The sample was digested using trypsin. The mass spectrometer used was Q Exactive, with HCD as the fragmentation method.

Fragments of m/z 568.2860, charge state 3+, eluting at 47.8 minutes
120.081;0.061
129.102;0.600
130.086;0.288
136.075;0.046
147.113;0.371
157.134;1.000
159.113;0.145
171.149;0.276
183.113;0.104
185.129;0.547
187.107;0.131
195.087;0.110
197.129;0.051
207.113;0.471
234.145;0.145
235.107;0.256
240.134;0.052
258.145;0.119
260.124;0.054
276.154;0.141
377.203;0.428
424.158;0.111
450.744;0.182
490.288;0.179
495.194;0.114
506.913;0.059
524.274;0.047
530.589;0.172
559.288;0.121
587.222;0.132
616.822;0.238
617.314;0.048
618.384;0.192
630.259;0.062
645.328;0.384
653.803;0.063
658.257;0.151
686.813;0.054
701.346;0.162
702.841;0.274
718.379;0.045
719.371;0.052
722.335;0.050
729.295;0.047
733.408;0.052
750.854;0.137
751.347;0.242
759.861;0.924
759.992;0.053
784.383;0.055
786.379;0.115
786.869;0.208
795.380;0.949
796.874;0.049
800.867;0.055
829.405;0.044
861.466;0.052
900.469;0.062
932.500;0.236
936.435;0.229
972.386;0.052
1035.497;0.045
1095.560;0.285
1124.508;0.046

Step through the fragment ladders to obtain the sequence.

Taking the precursor at m/z 568.2860 with its charge of 3+, we get a neutral mass of 1701.836 Da.

y-ion ladder, read starting at the C-terminus, from H2O plus a proton (19.018):
y1 147.113: +128.095 = K
y2 276.154: +129.041 = E
y3 377.203: +101.049 = T
y4 490.288: +113.085 = L/I
y5 618.384: +128.096 = K
y6 733.408: +115.024 = D
y7 861.466: +128.058 = Q
y8 932.500: +71.034 = A
y9 1095.560: +163.060 = Y
The whole peptide (MH+) lies 607.28 above the last y ion, matching an unresolved gap

What the steps support is (607.28 Da)YAQDKLTEK; they leave the rest open. Read L as L or I.

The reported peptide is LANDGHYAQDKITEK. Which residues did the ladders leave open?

607.28: LANDGH, 607.271 by calculation
Total: 1701.832 Da calculated, 1701.836 Da from the precursor.

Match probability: 0.99
What each peak is:
| m/z | ion |
|---|---|
| 157.134 | a(2) |
| 795.380 | y(14)(2+) |
| 759.861 | y(13)(2+) |
| 129.102 | y(1)-H2O |
| 185.129 | b(2) |
| 207.113 | internal YA-CO |
| 377.203 | y(3) |
| 645.328 | y(11)(2+) |
| 147.113 | y(1) |
| 130.086 | y(1)-NH3 |
| 1095.560 | y(9) |
| 702.841 | y(12)(2+) |
| 235.107 | internal YA |
| 751.347 | y(13)-NH3(2+) |
| 616.822 | y(10)(2+) |
| 932.500 | y(8) |
| 786.869 | y(14)-NH3(2+) |
| 618.384 | y(5) |
| 490.288 | y(4) |
| 530.589 | y(14)(3+) |
| 276.154 | y(2) |
| 750.854 | y(13)-H2O(2+) |
| 258.145 | y(2)-H2O |
| 786.379 | y(14)-H2O(2+) |
| 424.158 | internal NDGH |
| 195.087 | internal GH |
| 506.913 | y(13)(3+) |
| 733.408 | y(6) |
| 861.466 | y(7) |
| 136.075 | immonium Y |